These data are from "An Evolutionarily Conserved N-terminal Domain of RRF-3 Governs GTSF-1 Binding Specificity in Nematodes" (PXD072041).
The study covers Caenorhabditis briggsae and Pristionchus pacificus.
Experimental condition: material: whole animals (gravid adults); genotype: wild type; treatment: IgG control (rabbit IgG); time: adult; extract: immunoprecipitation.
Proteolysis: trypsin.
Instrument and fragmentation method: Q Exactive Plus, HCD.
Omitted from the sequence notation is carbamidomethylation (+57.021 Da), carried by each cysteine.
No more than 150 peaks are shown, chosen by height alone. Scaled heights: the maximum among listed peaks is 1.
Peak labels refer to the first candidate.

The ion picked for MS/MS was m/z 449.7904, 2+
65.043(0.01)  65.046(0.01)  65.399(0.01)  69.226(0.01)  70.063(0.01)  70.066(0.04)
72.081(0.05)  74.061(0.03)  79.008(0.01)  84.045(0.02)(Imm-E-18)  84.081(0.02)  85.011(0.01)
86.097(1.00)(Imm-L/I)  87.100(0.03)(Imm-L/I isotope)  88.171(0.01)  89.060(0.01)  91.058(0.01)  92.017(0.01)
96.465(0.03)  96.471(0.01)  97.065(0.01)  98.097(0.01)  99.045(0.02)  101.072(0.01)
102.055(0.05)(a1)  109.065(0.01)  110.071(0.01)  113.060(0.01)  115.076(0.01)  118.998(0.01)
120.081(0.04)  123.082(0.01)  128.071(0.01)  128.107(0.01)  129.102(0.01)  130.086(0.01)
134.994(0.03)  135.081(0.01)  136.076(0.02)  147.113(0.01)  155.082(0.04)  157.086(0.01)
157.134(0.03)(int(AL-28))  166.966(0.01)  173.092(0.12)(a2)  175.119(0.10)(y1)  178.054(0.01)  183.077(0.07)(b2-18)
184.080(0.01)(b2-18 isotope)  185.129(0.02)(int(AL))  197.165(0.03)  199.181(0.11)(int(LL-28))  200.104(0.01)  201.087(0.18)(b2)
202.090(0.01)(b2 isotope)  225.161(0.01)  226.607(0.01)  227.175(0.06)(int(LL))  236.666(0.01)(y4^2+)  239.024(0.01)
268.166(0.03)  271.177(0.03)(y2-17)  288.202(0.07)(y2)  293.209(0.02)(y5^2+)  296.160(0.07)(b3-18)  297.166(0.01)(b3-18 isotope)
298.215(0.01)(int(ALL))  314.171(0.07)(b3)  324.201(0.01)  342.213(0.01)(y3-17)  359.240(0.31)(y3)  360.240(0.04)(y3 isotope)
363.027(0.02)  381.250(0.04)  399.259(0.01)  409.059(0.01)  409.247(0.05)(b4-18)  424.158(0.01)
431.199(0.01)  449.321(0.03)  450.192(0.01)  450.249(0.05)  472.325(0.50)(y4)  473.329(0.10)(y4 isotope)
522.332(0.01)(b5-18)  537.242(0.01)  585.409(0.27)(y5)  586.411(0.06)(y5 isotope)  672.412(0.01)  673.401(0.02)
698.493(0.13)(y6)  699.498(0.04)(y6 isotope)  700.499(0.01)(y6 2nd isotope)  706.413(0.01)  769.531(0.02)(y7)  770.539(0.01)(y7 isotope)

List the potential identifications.
EALLLAIR
How sure: almost certain

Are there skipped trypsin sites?
None present.

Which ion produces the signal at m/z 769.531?
mz=769.531; ion=y7; description=the last 7 residues (ALLLAIR), charge 1+

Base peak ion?
The signal at m/z 86.097 is annotated Imm-L/I: the immonium ion of leucine or isoleucine.